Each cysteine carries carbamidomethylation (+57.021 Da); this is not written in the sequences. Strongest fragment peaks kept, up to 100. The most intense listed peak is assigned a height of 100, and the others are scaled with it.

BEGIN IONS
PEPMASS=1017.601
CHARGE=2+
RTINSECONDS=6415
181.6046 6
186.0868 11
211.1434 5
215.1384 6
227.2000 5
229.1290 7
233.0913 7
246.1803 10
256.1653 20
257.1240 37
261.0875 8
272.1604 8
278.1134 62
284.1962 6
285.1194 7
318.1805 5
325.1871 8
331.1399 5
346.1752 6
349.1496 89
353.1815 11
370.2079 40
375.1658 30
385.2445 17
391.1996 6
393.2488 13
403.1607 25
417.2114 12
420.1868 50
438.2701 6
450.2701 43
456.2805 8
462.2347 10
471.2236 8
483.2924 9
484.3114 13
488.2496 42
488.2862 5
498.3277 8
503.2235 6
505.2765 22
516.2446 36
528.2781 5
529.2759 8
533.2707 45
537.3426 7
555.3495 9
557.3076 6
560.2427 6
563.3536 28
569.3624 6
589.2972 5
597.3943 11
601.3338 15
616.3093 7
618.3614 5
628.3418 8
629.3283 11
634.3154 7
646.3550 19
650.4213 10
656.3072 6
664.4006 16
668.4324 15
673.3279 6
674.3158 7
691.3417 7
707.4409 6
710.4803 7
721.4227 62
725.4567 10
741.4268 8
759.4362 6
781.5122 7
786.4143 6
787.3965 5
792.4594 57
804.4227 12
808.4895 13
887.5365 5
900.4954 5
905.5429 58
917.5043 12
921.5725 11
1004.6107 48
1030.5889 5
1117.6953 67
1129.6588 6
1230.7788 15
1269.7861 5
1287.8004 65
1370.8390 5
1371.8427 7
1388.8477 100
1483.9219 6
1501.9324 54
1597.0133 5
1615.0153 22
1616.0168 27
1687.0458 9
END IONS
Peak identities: 186.0868 (NA internal); 215.1384 (IT internal); 246.1803 (y2); 256.1653 (AAL internal); 257.1240 (NAA internal); 261.0875 (b2-NH3); 272.1604 (ITG internal); 278.1134 (b2); 284.1962 (GIL internal); 318.1805 (IGF internal); 331.1399 (b3-H2O); 349.1496 (b3); 370.2079 (NAAL internal); 385.2445 (LITG internal); 393.2488 (y3); 403.1607 (b4-NH3); 420.1868 (b4); 450.2701 (y4); 505.2765 (a5); 516.2446 (b5-NH3); 533.2707 (b5); 563.3536 (y5); 618.3614 (a6); 628.3418 (b6-H2O); 629.3283 (b6-NH3); 646.3550 (b6); 664.4006 (y6); 721.4227 (y7); 786.4143 (b8-H2O); 787.3965 (b8-NH3); 792.4594 (y8); 804.4227 (b8); 887.5365 (y9-H2O); 905.5429 (y9); 917.5043 (b9); 1004.6107 (y10); 1030.5889 (b10); 1117.6953 (y11); 1129.6588 (b11); 1230.7788 (y12); 1269.7861 (y13-H2O); 1287.8004 (y13); 1370.8390 (y14-H2O); 1371.8427 (y14-H2O iso1); 1388.8477 (y14); 1483.9219 (y15-H2O); 1501.9324 (y15); 1597.0133 (y16-H2O); 1615.0153 (y16); 1616.0168 (y16 iso1)
Ranking:
#1 YNAALITGILVLAGTIGFVK: almost certain
Theoretical neutral mass: 2033.1925 Da
Share of listed intensity explained: 74%
Bond coverage: 17 of 19
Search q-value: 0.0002
Protein: RH19679p (COX7B, Q9VVG5)
Residues: 55-74
Species: Drosophila melanogaster
Neutral mass: 2033.187 Da

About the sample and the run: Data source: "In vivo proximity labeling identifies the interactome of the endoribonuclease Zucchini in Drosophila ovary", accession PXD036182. Material from Drosophila melanogaster was analysed. The sample: material: ovary; extract: streptavidin-enriched biotinylated peptides. The proteins were cleaved with trypsin. Instrument and fragmentation method: Orbitrap Eclipse, HCD.